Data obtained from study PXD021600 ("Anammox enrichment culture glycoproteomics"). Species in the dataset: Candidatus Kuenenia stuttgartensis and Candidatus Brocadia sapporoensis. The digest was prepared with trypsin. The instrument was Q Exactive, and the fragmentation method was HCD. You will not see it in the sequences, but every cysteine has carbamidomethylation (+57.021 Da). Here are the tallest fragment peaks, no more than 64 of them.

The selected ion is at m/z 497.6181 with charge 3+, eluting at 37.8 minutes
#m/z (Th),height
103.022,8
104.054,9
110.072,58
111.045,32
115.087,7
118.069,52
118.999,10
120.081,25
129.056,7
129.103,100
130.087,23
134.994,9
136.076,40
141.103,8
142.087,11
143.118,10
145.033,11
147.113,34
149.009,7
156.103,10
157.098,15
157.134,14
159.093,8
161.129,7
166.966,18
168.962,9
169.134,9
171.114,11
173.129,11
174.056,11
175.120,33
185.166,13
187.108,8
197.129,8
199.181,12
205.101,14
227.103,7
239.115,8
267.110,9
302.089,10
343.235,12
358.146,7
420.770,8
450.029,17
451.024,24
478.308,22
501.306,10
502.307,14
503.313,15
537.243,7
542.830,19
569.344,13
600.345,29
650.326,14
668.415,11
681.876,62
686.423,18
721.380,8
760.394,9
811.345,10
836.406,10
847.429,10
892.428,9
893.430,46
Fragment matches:
175.12: y1 +R
686.42: y6
478.31: y8^2 +LR
542.83: y9^2 +E
600.35: y10^2 +D
681.88: y11^2 +Y
668.42: y6-18
136.08: immonium Y
Interpretation: KYDELRPVTITR (confident, 99%)
PTMs: none
Calculated mass: 1489.8253 Da
Matched intensity: 21%
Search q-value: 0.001
Species: Kuenenia stuttgartiensis
Neutral mass: 1489.832 Da
Order not shown by the fragments: L5-R6, P7-T11